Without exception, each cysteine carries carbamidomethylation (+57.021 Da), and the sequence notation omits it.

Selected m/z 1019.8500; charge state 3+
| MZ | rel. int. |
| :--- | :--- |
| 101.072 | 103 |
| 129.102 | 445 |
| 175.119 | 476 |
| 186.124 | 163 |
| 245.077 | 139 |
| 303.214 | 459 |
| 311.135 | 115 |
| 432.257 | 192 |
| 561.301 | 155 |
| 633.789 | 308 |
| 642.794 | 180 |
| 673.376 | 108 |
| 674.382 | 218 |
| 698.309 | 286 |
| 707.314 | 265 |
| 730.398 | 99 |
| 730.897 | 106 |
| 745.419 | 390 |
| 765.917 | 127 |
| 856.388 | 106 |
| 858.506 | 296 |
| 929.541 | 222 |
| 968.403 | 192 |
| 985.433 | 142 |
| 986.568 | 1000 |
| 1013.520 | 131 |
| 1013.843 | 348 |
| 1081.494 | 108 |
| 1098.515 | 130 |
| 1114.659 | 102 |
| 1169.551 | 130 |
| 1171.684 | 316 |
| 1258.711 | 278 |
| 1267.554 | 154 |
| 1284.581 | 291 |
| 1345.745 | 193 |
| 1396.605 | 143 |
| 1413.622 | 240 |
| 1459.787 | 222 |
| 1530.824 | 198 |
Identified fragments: {"175.119": "y1 +R", "303.214": "y2 +K", "432.257": "y3 +E", "561.301": "y4 +E", "674.382": "y5 +L", "745.419": "y6 +A", "858.506": "y7 +L", "929.541": "y8 +A", "986.568": "y9 +G", "1114.659": "y10 +K", "1171.684": "y11 +G", "1258.711": "y12 +S", "1345.745": "y13 +S", "673.376": "y13++", "1459.787": "y14 +N", "730.398": "y14++", "1530.824": "y15 +A", "765.917": "y15++", "856.388": "b7", "985.433": "b8 +E", "1098.515": "b9 +L", "1169.551": "b10 +A", "1284.581": "b11 +D", "642.794": "b11++", "1413.622": "b12 +E", "707.314": "b12++", "311.135": "b3-NH3", "968.403": "b8-NH3", "1081.494": "b9-NH3", "1267.554": "b11-NH3", "633.789": "b11-H2O++", "1396.605": "b12-NH3", "698.309": "b12-H2O++", "101.072": "a1", "1013.843": "prec-NH3+++", "186.124": "int(GK)", "245.077": "int(DE)", "730.897": "y14++ M+1"}
Suggested sequence: QAQQERDELADEIANSSGKGALALEEKR selected as M+1 [0.90]
Modifications: none; Elemental formula: C125H210N40O49; Theoretical neutral mass: 3055.5170 Da; Precursor neutral mass: 3056.528 Da (M+1 peak); Residues whose order the peaks leave open: Q1-D7

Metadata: Taxonomy: Homo sapiens. Primary human peripheral blood mononuclear cells were activated inflammatorily, and some were further treated with dexamethasone to study proteome changes caused by inflammation and counter-regulation by the drug. This dataset holds the cytoplasmic protein fractions of stimulated cells from three donors, each measured in several parts with duplicate injections. Sample conditions: material: peripheral blood mononuclear cells; treatment: inflammatory stimulation; extract: cytoplasmic protein fraction; method: Q Exactive, shotgun LC-MS/MS. The digestion used trypsin. Frag. method: HCD.